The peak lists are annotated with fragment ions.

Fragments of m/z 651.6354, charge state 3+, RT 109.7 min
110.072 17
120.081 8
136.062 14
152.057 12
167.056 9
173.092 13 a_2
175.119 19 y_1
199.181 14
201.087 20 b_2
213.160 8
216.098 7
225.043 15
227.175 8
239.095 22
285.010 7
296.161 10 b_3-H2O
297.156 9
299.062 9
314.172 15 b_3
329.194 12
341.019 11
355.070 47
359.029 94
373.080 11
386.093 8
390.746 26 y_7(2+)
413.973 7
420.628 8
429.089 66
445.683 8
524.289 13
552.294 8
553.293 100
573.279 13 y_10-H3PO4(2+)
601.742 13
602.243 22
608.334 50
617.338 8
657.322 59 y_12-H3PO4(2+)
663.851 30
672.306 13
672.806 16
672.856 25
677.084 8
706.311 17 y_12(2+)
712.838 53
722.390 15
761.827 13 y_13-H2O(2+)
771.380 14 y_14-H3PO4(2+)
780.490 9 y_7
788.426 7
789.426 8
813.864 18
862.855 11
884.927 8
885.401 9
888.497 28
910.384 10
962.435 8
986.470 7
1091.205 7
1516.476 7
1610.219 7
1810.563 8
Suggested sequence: EALVEPAS(ph)ES(ph)PRPALAR
Certainty: 0.90
Modified residues: phosphorylation on S8 and phosphorylation on S10
Theoretical neutral mass: 1951.8806 Da
Matched intensity: 19%
Bond coverage: 5 of 16
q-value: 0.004
Taxon: Mus musculus
Stretches of unproven order: E1-A2, V4-E5, P6-S10, P11-A16

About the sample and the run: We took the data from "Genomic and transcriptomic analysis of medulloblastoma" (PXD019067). Species sampled: Mus musculus. Recorded for this sample: material: cerebellar neural progenitor cells (primary culture); extract: phosphopeptides. Digested with trypsin. Which instrument? LTQ Orbitrap Elite.